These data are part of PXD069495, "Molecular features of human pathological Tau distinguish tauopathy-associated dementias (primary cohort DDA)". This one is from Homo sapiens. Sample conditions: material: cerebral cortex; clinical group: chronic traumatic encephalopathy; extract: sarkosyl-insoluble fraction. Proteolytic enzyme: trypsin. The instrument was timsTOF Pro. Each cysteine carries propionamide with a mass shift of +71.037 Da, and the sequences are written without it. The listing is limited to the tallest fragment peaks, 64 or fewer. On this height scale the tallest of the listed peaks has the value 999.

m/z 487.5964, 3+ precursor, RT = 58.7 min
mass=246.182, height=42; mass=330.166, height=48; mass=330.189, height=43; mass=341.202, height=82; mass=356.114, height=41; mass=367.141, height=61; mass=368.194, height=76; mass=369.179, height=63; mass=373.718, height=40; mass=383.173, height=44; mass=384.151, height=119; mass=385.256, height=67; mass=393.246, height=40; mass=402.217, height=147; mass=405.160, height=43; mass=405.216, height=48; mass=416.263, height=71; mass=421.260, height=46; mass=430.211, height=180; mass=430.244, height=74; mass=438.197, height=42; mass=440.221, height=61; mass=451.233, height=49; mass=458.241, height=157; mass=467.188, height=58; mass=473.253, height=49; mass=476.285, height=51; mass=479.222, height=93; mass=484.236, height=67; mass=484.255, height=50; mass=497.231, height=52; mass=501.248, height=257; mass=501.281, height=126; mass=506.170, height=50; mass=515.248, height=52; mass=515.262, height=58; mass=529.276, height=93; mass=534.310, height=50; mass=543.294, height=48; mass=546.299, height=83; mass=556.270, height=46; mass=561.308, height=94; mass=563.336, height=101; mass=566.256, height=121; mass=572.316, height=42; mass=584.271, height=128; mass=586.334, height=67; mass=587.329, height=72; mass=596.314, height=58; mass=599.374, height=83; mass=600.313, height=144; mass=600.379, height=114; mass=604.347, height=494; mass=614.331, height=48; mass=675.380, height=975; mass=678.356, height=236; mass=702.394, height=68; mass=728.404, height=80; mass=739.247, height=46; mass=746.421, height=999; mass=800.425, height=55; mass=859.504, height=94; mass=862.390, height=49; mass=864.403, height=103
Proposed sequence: TVEGAGSIAAAT[-18.0106]GFVK, highly likely, 85%; something unlisted, less likely, 15%
Monoisotopic mass: 1459.7671 Da
Precursor error: +0.2 ppm
Explained intensity: 44%
Bonds covered: 8 of 15
Organism: Homo sapiens
Observed mass: 1459.767 Da
Stretches of unproven order: T1-E3, G4-G6, A11-G13, V15-K16
Matched peaks: 246.182: y2, 330.166: b3, 369.179: b4-H2O, 373.718: y8^2, 393.246: y3, 497.231: b6-H2O, 515.248: b6, 584.271: b7-H2O, 586.334: y6-H2O, 604.347: y6, 675.380: y7, 728.404: y8-H2O, 746.421: y8, 859.504: y9